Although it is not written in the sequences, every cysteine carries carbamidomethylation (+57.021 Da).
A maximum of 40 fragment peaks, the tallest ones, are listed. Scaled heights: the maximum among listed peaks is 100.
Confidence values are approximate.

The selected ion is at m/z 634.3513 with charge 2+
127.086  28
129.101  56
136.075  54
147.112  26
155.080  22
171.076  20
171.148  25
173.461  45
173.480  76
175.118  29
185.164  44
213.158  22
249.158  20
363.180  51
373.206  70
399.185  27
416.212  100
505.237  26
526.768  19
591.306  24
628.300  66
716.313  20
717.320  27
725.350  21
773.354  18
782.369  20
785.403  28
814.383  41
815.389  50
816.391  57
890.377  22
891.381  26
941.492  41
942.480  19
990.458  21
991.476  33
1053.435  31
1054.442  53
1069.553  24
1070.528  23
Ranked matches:
  VVQGVTLMHGAR (90%)
Modifications: none | Elemental formula: C54H94N18O15S | Monoisotopic mass: 1266.6867 Da | Share of listed intensity explained: 12% | Backbone bonds with an ion: 4 of 11 | Precursor neutral mass: 1266.688 Da | Order not fixed by the main ion series: G4-V5, T6-A11
Fragment ions: y9 941.492, y1 175.118, y7 785.403, a2 171.148, y10 1069.553, y10-NH3++ 526.768

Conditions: Material from Labeo rohita was analysed. The sample: material: intestine tissue; treatment: vehicle (PBS injection); time: 48 hours post infection. Digestion of the proteins employed trypsin. Note that the data were acquired on Orbitrap Fusion with HCD fragmentation.